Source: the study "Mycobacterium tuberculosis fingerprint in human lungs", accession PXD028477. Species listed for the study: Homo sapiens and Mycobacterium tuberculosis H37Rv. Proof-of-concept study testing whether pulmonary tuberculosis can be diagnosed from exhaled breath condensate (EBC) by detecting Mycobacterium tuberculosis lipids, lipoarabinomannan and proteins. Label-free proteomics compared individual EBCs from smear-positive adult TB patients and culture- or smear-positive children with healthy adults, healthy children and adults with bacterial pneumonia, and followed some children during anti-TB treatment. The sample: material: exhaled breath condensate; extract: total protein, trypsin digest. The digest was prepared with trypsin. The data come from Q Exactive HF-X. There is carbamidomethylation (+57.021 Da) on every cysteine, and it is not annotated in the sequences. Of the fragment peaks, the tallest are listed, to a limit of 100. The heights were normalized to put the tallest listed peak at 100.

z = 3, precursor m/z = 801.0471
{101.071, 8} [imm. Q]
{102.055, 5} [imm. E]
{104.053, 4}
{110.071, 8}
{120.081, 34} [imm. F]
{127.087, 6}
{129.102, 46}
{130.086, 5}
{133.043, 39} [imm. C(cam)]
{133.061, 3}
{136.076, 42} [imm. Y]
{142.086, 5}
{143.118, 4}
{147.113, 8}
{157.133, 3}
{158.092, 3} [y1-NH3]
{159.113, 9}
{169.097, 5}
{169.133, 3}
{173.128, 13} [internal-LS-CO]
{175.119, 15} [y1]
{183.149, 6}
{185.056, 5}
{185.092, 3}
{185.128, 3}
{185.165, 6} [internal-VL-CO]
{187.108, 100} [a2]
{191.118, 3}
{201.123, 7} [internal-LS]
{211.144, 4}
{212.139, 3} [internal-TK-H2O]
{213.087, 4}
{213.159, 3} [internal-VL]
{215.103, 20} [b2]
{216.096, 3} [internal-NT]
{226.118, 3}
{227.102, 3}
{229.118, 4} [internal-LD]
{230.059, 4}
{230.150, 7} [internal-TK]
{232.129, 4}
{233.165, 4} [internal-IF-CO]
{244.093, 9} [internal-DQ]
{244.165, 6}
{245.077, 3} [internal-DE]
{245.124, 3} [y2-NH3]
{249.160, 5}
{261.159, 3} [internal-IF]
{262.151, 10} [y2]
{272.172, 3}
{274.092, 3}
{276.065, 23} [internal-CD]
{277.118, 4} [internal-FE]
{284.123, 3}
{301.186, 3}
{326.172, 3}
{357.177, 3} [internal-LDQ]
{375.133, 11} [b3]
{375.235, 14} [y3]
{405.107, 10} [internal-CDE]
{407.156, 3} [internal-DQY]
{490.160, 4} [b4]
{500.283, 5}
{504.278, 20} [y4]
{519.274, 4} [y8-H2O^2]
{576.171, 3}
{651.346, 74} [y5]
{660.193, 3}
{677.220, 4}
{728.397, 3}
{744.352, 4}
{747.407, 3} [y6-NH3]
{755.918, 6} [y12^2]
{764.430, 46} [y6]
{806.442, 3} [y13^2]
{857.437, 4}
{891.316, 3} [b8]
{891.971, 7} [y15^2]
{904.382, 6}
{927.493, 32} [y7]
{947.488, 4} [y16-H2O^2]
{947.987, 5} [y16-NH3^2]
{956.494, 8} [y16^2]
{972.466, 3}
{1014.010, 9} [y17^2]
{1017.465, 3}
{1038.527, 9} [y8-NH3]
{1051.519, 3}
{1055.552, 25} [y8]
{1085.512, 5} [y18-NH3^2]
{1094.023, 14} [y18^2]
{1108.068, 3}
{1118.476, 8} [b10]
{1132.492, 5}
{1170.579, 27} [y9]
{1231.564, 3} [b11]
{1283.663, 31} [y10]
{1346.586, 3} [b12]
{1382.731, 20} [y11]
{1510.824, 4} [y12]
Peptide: DVCDEGNTKVLDQYIFELSR
ID confidence: 99%
Mods: only the fixed ones
Theoretical neutral mass: 2400.1267 Da
Error: -3.0 ppm
Share of listed intensity explained: 78%
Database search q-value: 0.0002
Protein match: Vitamin D-binding protein (GC, Q3MHN5)
Observed mass: 2400.119 Da
Residues the ladder does not order: D1-V2, G6-N7